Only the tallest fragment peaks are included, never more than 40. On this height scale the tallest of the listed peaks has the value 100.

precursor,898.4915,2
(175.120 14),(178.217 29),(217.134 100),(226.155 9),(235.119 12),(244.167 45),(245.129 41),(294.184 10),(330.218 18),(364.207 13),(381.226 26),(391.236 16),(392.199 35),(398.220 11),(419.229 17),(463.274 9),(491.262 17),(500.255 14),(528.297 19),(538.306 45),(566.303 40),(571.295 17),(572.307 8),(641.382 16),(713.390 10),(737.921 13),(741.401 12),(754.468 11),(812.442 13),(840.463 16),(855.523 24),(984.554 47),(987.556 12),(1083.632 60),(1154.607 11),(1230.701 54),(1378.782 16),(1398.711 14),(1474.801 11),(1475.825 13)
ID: (pyro)-QPIPFFVETLIFHPK
Confidence: 0.99
Modified residues: cyclisation to pyroglutamate on the N-terminus
Molecular formula: C91H130N18O20
Share of listed intensity explained: 75%
Cleavages seen: 11 of 14
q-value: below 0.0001
Protein match: VPS10 domain-containing receptor SorCS2 (SORCS2, Q96PQ0)
Location: 244-258
Neutral mass: 1794.968 Da
Stretches of unproven order: Q1-I3, P14-K15
Peak annotations: internal PF-CO 217.134; y2-H2O 226.155; internal HP 235.119; y2 244.167; internal PF 245.129; a3 294.184; y3-NH3 364.207; y3 381.226; a4 391.236; internal PFF 392.199; internal IFH 398.220; b4 419.229; y4 528.297; a5 538.306; b5 566.303; y5 641.382; y12²⁺ 737.921; y6 754.468; b7 812.442; y7 855.523; y8 984.554; y9 1083.632; y10 1230.701; y12 1474.801

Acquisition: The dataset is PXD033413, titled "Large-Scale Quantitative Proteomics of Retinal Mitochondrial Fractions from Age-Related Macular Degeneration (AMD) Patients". organism=Homo sapiens. Sample conditions: material: retinal pigment epithelium, organelle-enriched fraction; clinical group: no AMD (Minnesota Grading System stage 1). Digest: trypsin. Instrument of acquisition: Orbitrap Fusion Lumos.